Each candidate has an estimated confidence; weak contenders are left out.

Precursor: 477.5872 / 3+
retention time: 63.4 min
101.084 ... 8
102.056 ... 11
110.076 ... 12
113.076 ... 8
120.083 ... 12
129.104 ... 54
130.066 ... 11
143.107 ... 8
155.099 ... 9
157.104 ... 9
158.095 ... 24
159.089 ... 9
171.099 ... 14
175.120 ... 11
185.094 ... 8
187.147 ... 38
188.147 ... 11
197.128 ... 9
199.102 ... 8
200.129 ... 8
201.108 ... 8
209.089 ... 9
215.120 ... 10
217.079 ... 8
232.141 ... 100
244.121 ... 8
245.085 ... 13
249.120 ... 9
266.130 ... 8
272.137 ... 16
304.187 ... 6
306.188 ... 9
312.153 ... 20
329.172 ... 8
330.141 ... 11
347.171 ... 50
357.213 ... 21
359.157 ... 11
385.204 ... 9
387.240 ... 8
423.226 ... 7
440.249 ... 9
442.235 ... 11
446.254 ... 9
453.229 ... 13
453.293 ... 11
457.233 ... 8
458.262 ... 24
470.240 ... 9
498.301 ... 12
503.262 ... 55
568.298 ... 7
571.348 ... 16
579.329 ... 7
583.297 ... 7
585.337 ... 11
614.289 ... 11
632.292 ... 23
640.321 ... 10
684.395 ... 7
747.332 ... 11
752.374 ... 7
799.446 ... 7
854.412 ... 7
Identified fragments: {"y1 +R": 175.120, "y2 +G": 232.141, "y3 +D": 347.171, "y5 +GV": 503.262, "y6 +E": 632.292, "y7 +D": 747.332, "b4": 458.262, "b5 +L": 571.348, "b7 +LD": 799.446, "y1-NH3": 158.095, "y3-NH3": 330.141, "y6-H2O": 614.289, "b2-H2O": 197.128, "b4-H2O": 440.249, "a2": 187.147, "int LKD": 357.213, "int DLLD": 457.233, "imm. E": 102.056}
Interpretation: TLKDLLDEGVDGR - 0.99
Modified residues: none
Theoretical neutral mass: 1429.7413 Da
Precursor mass error: -1.0 ppm
Matched intensity: 48%
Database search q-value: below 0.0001
Taxon: Corynebacterium glutamicum
Measured neutral mass: 1429.740 Da
Order taken from the database: T1-D4, G9-V10

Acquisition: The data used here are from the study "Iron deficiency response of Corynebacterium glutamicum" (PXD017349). Sampled organism(s): Corynebacterium glutamicum ATCC 13032. The digestion used trypsin. Spectra were acquired on TripleTOF 6600.